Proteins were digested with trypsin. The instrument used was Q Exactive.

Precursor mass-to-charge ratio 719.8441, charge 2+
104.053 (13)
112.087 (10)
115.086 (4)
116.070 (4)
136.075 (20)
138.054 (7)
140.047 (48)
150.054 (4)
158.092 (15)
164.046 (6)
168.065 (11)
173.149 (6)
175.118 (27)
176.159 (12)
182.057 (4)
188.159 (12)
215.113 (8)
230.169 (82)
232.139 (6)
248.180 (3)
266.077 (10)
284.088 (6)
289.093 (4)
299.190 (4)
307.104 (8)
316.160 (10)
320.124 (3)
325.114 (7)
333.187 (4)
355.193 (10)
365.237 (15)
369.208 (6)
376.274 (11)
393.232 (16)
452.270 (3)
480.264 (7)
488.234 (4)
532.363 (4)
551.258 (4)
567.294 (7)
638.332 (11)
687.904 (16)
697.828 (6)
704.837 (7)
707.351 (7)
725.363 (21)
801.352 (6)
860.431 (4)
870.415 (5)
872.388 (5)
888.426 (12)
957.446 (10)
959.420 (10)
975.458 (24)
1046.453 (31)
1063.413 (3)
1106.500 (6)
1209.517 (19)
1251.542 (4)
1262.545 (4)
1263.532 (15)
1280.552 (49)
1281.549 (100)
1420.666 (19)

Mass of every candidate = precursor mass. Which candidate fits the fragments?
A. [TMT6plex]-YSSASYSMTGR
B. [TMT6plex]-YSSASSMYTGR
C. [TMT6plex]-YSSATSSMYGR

Best fit: A

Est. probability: 99%
Fragment assignments: 104.053: M immonium | 112.087: R-NH3 immonium | 136.075: Y immonium | 158.092: y_1-NH3 | 175.118: y_1 | 215.113: y_2-NH3 | 230.169: cleaved tag | 232.139: y_2 | 316.160: y_3-NH3 | 320.124: internal SMT | 333.187: y_3 | 365.237: a_1 | 393.232: b_1 | 452.270: a_2 | 480.264: b_2 | 551.258: y_5 | 567.294: b_3 | 638.332: b_4 | 707.351: b_5-H2O | 725.363: b_5 | 801.352: y_7 | 860.431: a_6 | 870.415: b_6-H2O | 872.388: y_8 | 888.426: b_6 | 957.446: b_7-H2O | 959.420: y_9 | 975.458: b_7 | 1046.453: y_10 | 1106.500: b_8